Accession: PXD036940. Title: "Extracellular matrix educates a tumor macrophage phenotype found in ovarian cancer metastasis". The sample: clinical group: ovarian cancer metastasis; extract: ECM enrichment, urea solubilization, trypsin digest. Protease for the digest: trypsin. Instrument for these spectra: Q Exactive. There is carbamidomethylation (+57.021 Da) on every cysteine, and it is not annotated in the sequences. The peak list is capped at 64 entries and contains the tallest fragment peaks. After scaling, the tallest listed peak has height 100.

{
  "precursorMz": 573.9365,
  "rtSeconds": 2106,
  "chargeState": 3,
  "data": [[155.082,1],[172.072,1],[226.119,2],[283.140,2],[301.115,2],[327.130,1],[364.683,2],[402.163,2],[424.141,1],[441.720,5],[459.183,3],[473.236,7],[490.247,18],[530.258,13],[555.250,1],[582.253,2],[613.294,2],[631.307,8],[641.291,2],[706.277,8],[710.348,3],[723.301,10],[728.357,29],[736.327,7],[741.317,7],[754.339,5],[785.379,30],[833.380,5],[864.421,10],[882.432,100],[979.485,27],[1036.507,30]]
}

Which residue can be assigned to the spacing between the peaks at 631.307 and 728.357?
Gap: 97.050 | Match: proline (P) | Residue mass: 97.053

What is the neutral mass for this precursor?
1718.788 Da, from (m/z − 1.00728) × 3.

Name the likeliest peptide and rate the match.
* NGETGPQGPPGPTGPGGDK, probability 0.99

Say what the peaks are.
882.432 (y10) | 1036.507 (y12) | 785.379 (y9) | 728.357 (y8) | 979.485 (y11) | 490.247 (y11++) | 530.258 (y6) | 864.421 (y10-H2O) | 723.301 (b8-H2O) | 631.307 (y7) | 473.236 (y5) | 741.317 (b8) | 441.720 (y10++) | 710.348 (y16++) | 459.183 (b5) | 301.115 (b3) | 226.119 (int PQ) | 364.683 (y8++) | 613.294 (y7-H2O) | 283.140 (int GPQ) | 402.163 (b4) | 327.130 (int PGGD) | 155.082 (int GP) | 172.072 (b2)

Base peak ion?
m/z 882.432, ion y10, the last 10 residues (PGPTGPGGDK), charge 1+.